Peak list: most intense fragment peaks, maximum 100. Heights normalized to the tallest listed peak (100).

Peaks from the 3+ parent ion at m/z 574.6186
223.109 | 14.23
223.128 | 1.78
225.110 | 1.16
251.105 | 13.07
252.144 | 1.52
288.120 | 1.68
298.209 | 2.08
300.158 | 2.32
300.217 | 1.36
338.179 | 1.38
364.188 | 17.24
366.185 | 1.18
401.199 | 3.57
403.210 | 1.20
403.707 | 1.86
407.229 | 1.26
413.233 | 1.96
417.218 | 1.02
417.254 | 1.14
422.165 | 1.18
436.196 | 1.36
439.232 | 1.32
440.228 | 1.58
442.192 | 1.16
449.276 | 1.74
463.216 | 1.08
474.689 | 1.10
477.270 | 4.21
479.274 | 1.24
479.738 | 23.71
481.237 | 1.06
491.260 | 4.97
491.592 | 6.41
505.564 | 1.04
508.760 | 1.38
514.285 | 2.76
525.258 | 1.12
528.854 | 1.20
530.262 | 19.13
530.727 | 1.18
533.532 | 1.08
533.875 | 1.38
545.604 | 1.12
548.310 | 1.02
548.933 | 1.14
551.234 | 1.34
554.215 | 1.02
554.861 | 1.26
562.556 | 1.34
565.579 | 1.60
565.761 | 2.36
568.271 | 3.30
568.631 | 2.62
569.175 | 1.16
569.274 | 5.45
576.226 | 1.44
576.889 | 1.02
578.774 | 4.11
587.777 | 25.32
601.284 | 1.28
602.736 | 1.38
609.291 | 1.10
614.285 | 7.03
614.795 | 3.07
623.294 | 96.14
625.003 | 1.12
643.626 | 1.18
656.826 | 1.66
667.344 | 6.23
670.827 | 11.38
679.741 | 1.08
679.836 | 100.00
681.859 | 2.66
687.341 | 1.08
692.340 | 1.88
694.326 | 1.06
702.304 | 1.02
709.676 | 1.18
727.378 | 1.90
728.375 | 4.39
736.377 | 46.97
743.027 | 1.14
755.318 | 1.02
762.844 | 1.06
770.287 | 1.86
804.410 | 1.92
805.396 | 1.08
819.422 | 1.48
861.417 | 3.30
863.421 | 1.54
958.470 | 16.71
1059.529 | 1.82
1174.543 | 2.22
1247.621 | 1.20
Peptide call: SYIIADTPGHVEYTR (99%)
Modified residues: none
Molecular formula: C77H116N20O25
Intensity explained: 79%
Cleavages seen: 11 of 14
Observed mass: 1720.834 Da
Residues the ladder does not order: S1-Y2, Y13-R15
Fragment matches: 439.23: y3, 568.27: y4, 667.34: y5, 804.41: y6, 861.42: y7, 958.47: y8, 479.74: y8++, 1059.53: y9, 530.26: y9++, 1174.54: y10, 587.78: y10++, 623.29: y11++, 679.84: y12++, 736.38: y13++, 251.11: b2, 364.19: b3, 477.27: b4, 548.31: b5, 578.77: y10-H2O++, 614.29: y11-H2O++, 670.83: y12-H2O++, 727.38: y13-H2O++, 223.11: a2, 449.28: a4, 288.12: int. ADT, 401.20: int. IADT

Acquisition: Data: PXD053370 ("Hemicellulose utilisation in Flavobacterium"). This sample is of Flavobacterium sp. F52 origin. The sample: material: whole cells; medium: minimal A medium with glucose. The digest was prepared with trypsin. Tandem mass spectra were obtained on Orbitrap Fusion.